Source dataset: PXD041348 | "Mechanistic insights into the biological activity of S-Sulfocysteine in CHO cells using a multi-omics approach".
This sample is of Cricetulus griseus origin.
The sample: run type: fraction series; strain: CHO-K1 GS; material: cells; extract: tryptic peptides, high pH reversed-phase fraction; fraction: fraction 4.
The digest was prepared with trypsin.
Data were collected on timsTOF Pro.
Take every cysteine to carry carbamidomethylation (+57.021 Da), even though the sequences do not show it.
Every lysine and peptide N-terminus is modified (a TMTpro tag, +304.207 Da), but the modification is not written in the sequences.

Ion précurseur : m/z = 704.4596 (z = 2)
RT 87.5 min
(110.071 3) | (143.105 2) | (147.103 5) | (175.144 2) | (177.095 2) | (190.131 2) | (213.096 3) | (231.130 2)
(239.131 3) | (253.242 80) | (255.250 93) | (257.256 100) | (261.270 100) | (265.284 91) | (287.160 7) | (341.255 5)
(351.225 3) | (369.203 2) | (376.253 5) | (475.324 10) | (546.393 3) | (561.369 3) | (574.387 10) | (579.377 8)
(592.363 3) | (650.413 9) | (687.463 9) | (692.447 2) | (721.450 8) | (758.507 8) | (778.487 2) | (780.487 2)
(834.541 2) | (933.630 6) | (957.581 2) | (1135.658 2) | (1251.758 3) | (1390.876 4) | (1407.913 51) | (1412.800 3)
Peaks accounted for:
y2: 579.377
y3: 650.413
y4: 721.450
y5: 834.541
b1: 376.253
b2: 475.324
b3: 574.387
b5: 758.507
y2-18: 561.369
a3: 546.393
precursor: 1407.913
Putative IDs:
* AVVLAAQK: 90%
Calculated mass: 1406.9106 Da; Share of listed intensity explained: 18%; Bond coverage: 6 of 7; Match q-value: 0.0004; Protein's organism: Cricetulus griseus; Precursor neutral mass: 1406.905 Da